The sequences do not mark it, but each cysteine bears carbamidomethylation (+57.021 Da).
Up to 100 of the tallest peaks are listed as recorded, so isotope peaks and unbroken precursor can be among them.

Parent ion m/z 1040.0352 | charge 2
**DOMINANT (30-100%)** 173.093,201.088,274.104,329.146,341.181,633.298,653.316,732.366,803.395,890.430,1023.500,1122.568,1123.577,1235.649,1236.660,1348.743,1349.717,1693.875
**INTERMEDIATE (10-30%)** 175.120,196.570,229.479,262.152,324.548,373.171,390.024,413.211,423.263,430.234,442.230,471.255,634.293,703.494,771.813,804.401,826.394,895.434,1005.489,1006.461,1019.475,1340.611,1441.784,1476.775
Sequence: ESGIDTQLLVQEIDDYLK
Est. probability: 99%
Elemental formula: C91H147N21O34; Backbone bonds with an ion: 9 of 17; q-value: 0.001; Neutral mass: 2078.056 Da; Residues whose order the peaks leave open: E1-G3, I4-T6, E12-I13, Y16-K18
Peak annotations: b3 274.104 | int(SGID) 373.171 | y3 423.263 | y5 653.316 | b8-18 826.394 | y7 895.434 | y8-18 1005.489 | y8-17 1006.461 | y8 1023.500 | y9 1122.568 | y9 iso1 1123.577 | y10 1235.649 | y10 iso1 1236.660 | y11 1348.743 | y12 1476.775

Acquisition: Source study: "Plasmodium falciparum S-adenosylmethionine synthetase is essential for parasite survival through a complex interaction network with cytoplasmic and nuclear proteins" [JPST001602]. Recorded for this sample: organism: Plasmodium falciparum; strain: NF54; extract: streptavidin pull-down of biotinylated proteins; method: nanoLC-MS/MS Orbitrap Exploris 480 DDA positive mode. Digestion enzyme: trypsin. MS/MS fragmentation: HCD.